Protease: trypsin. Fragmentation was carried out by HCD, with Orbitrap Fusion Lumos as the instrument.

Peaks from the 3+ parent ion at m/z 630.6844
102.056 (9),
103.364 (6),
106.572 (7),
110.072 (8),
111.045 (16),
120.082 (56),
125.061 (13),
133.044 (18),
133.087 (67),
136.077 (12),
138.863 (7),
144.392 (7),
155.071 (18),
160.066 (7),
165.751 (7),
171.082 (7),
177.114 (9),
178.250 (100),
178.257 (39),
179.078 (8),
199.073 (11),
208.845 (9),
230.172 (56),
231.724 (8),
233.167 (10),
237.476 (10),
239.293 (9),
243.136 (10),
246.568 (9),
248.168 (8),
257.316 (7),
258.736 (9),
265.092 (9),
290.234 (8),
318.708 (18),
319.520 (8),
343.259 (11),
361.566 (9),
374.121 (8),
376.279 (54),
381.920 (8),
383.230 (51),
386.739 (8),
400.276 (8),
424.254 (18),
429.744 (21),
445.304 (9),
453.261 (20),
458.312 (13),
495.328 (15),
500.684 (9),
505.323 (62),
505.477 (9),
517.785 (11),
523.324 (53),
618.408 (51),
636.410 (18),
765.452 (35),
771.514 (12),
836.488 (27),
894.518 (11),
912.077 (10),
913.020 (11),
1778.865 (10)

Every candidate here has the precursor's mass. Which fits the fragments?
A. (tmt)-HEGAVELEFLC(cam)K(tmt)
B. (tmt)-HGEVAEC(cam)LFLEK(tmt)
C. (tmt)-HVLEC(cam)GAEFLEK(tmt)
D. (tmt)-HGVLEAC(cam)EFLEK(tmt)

D; (tmt)-HGVLEAC(cam)EFLEK(tmt). In terms of matched b and y ions, the counts are 1 for A, 4 for B, 4 for C and 11 for D.

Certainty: high
Peak labels: y1 (376.279), y2 (505.323), y3 (618.408), y5 (894.518), b2 (424.254), b3 (523.324), b4 (636.410), b4^2 (318.708), b5 (765.452), b5^2 (383.230), b6 (836.488), a3 (495.328), imm E (102.056), imm H (110.072), imm F (120.082), imm C(cam) (133.044), intact tag (230.172)